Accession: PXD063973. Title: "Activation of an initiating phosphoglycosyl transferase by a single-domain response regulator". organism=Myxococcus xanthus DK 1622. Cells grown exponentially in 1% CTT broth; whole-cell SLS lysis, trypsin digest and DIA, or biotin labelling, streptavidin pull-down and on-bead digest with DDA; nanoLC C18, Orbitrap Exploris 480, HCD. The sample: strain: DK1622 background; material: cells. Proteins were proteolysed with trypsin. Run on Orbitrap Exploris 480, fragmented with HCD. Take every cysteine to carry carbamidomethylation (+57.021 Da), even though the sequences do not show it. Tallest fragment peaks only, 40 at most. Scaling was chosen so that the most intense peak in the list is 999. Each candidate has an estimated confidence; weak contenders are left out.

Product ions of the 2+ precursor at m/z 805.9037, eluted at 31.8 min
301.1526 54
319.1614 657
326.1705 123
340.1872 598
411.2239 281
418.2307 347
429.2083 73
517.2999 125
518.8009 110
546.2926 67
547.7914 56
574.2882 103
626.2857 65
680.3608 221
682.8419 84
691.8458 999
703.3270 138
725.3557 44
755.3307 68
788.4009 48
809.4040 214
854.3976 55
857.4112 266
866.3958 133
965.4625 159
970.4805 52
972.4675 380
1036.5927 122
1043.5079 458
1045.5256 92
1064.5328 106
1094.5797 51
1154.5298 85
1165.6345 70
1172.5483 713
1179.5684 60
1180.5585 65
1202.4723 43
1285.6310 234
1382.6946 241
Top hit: DIPLEAYEYVVN[Deamidated]GK (0.95)
Mods: deamidation on N12
Precursor mass error: +3.3 ppm
Matched intensity: 77%
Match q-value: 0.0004
Protein: Restriction/modification enzyme (MXAN_1808, Q1DBB9)
Organism: Myxococcus xanthus
Residues whose order the peaks leave open: D1-I2, N12-K14
Ions assigned: y3 at 319.1614; y4 at 418.2307; y5 at 517.2999; y6 at 680.3608; y7 at 809.4040; y8 at 972.4675; y9 at 1043.5079; y10 at 1172.5483; y11 at 1285.6310; y12 at 1382.6946; y12^2 at 691.8458; b3 at 326.1705; y3-H2O at 301.1526; y10-H2O at 1154.5298; y12-H2O^2 at 682.8419; int(PLE) at 340.1872; int(PLEA) at 411.2239; int(PLEAY) at 574.2882; int(PLEAYE) at 703.3270